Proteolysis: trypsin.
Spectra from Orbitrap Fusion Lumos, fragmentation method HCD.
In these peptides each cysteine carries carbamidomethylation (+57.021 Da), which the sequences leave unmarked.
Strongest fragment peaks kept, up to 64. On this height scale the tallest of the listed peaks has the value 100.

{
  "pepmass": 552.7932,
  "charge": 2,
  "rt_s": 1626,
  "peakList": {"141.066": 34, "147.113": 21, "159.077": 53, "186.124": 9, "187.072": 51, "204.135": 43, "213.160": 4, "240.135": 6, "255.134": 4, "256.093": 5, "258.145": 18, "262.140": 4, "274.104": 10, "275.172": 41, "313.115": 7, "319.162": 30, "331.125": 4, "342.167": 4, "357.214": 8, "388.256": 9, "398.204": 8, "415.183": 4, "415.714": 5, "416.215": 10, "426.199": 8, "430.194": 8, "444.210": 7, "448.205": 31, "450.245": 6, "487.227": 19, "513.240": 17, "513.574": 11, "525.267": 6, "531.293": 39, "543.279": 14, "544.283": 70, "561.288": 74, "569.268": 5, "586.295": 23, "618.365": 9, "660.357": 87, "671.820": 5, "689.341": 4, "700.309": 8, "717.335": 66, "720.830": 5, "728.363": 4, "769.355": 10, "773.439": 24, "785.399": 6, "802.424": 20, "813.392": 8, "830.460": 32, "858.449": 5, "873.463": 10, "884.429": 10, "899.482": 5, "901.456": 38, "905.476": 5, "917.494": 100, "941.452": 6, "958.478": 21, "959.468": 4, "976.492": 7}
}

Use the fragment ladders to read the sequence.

With a charge of 2+, the precursor at m/z 552.7932 amounts to 1103.572 Da as a neutral molecule.

y series (read from the C-terminus; start 19.018, water plus a proton):
y1 147.113: +128.095 = K
y2 204.135: +57.022 = G
y3 275.172: +71.037 = A
y4 388.256: +113.084 = L/I
y6 618.365: +230.109 = possibly E + T, or M + V (order not shown)
y? 905.476: +287.111 = possibly T + W (order not shown)
The gap from the last y ion to the whole peptide (MH+) is 199.10, which corresponds to possibly A + Q (order not shown)

b ions read from the N-terminal end; the starting point is a proton (1.007):
b? 487.227: +486.220 = a stretch of undetermined residues
b? 586.295: +99.068 = V
b? 717.335: +131.040 = M
b? 901.456: +184.121 = possibly A + L/I (order not shown)
b? 958.478: +57.022 = G
Remaining mass between the last b ion and MH+ - H2O: 128.09 = K

The steps fix <199.10><287.111>VMLAGK, where a mass stands for residues that they leave open. Leu and Ile weigh the same, so both are written L.

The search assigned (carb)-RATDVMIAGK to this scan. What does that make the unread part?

199.10 Da is (carb)-R, whose residues add up to 199.107.
287.111 Da is ATD, whose residues add up to 287.112.
Total: 1103.576 Da calculated, 1103.572 Da from the precursor.

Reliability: 0.85
Explained peaks: {"y_1": 147.113, "y_2": 204.135, "y_3": 275.172, "y_4": 388.256, "y_6": 618.365, "y_9": 905.476, "b_4": 487.227, "b_5": 586.295, "b_6": 717.335, "b_7++": 415.714, "b_8": 901.456, "b_9": 958.478, "y_2-H2O": 186.124, "y_3-NH3": 258.145, "b_5-NH3": 569.268, "b_6-NH3": 700.309, "b_7-NH3": 813.392, "b_8-NH3": 884.429, "b_9-NH3": 941.452, "a_6": 689.341, "a_8": 873.463, "p-NH3++": 544.283}